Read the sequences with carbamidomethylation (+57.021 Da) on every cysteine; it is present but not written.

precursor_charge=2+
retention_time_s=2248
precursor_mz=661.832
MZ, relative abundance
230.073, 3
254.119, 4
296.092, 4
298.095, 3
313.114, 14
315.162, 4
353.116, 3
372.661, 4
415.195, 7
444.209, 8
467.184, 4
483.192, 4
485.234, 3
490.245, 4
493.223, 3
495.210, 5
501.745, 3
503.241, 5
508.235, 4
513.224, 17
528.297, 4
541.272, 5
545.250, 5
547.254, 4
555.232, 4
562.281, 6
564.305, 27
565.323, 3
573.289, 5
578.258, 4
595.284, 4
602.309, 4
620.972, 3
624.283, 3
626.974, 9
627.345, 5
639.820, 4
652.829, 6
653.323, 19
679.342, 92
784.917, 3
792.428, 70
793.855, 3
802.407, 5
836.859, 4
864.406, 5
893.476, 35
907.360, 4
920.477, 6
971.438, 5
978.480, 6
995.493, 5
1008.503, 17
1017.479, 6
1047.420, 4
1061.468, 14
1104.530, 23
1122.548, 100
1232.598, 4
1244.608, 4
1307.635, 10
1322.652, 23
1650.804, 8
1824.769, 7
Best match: TVNDTIDFEIR, almost certain, 99%
Formula: C57H91N15O21 | Cleavages seen: 5 of 10 | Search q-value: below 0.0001 | Neutral mass: 1321.649 Da
Peak labels:
444.209 → internal NDTI
602.309 → y10-H2O++
652.829 → precursor-H2O++
653.323 → precursor-NH3++
679.342 → y5
792.428 → y6
893.476 → y7
1008.503 → y8
1104.530 → y9-H2O
1122.548 → y9

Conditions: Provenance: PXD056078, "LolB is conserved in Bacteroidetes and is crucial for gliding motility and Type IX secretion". In terms of species, the sample is from Flavobacterium johnsoniae. Digested with trypsin. Instrument of acquisition: timsTOF Pro.